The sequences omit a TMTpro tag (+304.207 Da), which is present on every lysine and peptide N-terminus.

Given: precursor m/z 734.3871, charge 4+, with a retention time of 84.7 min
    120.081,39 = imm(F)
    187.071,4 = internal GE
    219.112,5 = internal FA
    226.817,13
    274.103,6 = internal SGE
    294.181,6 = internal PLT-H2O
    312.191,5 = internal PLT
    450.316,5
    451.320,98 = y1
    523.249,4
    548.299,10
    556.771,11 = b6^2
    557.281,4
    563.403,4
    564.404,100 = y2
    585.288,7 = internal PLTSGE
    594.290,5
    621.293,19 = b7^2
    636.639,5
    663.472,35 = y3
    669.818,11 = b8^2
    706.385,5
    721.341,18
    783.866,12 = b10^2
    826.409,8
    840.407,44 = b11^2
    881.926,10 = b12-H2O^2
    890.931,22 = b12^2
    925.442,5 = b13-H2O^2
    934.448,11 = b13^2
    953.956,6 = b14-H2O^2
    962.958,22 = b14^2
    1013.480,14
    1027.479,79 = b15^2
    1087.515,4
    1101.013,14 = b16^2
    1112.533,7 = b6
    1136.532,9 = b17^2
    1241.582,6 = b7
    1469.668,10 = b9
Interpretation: EMFREDEPMPLTSGEFAVLK [confident, 99%]
Modifications: only the fixed ones
Monoisotopic mass: 2933.5164 Da
Intensity explained: 86%
Cleavages seen: 14 of 19
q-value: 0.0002
Order not fixed by the main ion series: E1-D6

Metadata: Proteolysis was carried out with trypsin. MS used: Orbitrap Fusion Lumos.